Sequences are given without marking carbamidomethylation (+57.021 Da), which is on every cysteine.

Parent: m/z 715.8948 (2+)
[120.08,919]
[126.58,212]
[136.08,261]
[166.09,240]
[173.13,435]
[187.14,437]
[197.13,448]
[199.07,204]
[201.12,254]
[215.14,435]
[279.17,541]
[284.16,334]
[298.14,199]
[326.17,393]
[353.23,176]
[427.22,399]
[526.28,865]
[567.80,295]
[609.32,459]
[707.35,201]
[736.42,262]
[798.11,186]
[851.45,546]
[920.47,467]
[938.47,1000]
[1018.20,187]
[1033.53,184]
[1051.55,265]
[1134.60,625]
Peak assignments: {"166.09": "y1 +F", "279.17": "y2 +L", "197.13": "b2 +VP", "526.28": "b5 +TVE", "736.42": "b7 +PL", "851.45": "b8 +D", "938.47": "b9 +S", "1051.55": "b10 +L", "920.47": "b9-H2O", "1134.60": "b11-H2O", "173.13": "internal TV-CO", "187.14": "internal LT-CO", "201.12": "internal TV", "215.14": "internal LT", "326.17": "internal VEP", "427.22": "internal PTVE", "120.08": "F immonium"}
Peptide matches:
#1 VPTVEPLDSLTLF [98%]
Chemical formula: C67H107N13O21 | Calculated monoisotopic mass: 1429.7704 Da | Precursor mass error: +3.2 ppm | Share of listed intensity explained: 75% | Bonds covered: 8 of 12 | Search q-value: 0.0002 | Taxon: Homo sapiens | Specificity: one end was not made by the enzyme | Residues whose order the peaks leave open: V1-P2, T3-E5, P6-L7

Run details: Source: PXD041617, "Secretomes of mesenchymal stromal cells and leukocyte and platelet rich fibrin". Source organism: Homo sapiens. Experimental condition: material: L-PRF conditioned medium; extract: conditioned medium, 3 kDa ultrafiltration. Digestion: trypsin. Instrument = LTQ Orbitrap Elite; fragmentation = HCD.